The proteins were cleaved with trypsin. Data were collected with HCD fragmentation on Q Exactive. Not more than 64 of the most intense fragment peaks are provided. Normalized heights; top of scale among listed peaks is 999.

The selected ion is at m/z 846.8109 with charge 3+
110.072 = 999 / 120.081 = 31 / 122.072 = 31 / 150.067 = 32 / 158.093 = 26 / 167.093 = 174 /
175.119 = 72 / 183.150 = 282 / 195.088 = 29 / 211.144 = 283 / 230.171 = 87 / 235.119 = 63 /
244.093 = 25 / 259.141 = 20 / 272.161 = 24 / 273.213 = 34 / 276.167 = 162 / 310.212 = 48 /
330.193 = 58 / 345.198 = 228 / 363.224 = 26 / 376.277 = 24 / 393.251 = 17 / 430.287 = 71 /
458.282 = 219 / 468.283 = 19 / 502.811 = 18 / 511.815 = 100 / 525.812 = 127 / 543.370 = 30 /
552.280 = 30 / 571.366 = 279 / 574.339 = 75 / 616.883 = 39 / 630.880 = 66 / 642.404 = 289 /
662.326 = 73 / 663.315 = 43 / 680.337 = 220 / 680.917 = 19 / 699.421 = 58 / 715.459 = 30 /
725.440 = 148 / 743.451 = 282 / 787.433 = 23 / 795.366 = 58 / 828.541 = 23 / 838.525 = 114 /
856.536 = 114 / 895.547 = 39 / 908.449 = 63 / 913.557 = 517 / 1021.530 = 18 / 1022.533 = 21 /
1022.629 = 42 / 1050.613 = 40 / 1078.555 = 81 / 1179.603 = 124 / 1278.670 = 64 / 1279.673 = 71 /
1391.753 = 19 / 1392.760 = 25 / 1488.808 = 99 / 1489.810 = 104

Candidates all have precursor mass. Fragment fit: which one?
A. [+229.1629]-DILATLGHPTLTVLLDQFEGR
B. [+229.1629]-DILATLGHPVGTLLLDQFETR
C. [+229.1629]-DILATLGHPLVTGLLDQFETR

(C)
Totals of matched b and y ions: 13 for A, 19 for B and 23 for C.

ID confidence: near certain
Peak identities: Imm-H at 110.07; b7 at 913.56; b4 at 642.40; internal PL at 211.14; internal PL-CO at 183.15; b5 at 743.45; b3 at 571.37; b1 at 345.20; y5 at 680.34; b2 at 458.28; internal GH-CO at 167.09; y2 at 276.17; b5-H2O at 725.44; b8++ at 525.81; y10 at 1179.60; b6-H2O at 838.53; b6 at 856.54; y13 13C at 1489.81; y13 at 1488.81; intact tag at 230.17; y9 at 1078.56; b9++ at 574.34; y5-H2O at 662.33; y1 at 175.12; a2 at 430.29; y11 13C at 1279.67; b10++ at 630.88; y11 at 1278.67; y7 at 908.45; internal HP at 235.12; y6 at 795.37; internal PLV at 310.21; y5-NH3 at 663.32; b8 at 1050.61; b7-H2O at 895.55; Imm-F at 120.08; y4 at 552.28; a3 at 543.37; a5 at 715.46; internal GH at 195.09; y1-NH3 at 158.09; y12 13C at 1392.76; internal DQ at 244.09; internal TLG at 272.16; a6 at 828.54; y8 13C at 1022.53; y2-NH3 at 259.14; internal PLVTG at 468.28; y12 at 1391.75; y8 at 1021.53